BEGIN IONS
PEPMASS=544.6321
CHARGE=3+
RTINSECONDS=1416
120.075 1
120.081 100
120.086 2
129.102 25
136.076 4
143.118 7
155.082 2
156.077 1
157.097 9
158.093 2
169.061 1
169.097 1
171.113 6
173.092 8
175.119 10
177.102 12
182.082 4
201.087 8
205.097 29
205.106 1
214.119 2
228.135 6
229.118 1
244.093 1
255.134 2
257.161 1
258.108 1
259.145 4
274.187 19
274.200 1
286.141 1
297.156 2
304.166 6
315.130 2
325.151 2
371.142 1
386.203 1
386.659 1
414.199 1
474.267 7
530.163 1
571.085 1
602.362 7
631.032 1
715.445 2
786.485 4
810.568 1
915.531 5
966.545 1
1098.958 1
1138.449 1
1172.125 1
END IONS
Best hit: FGVAEGGVEALKAEVR - 0.99
PTMs: none
Chemical formula: C72H118N20O23
Monoisotopic mass: 1630.8679 Da
Explained intensity: 87%
Protein match: Trigger factor (tig, A0A191W2Z4)
Protein's organism: Vibrio anguillarum
Order taken from the database: F1-G2, A4-V8, A13-E14
Peak assignments:
ion	m/z
imm F	120.081
b2	205.097
internal-GV-CO	129.102
y2	274.187
a2	177.102
y1	175.119
internal-GV	157.097
internal-AE-CO	173.092
internal-AE	201.087
y4	474.267
internal-VA-CO	143.118
y5	602.362
b3	304.166
internal-VA	171.113
internal-GVA	228.135
y8	915.531
y7	786.485
internal-AEGG	315.130
internal-GGV	214.119
y6	715.445
y1-NH3	158.093
y3-NH3	386.203
internal-EGG	244.093
internal-GVE	286.141
internal-VE	229.118
y2-NH3	257.161
internal-AEG	258.108

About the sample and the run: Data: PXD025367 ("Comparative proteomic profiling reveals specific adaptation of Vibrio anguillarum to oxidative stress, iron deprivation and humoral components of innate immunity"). The sample was obtained from Vibrio anguillarum. Cultures in LB with 2% salt (LBs20) at 25°C harvested at several OD600 values or grown in M9va with salmon serum; pellet and secretome separated, bead homogenization, TCA precipitation, trypsin digestion, nanoLC-MS/MS on Ultimate 3000 with Q Exactive. Protease used: trypsin. Fragment spectra were generated by HCD and measured on Q Exactive.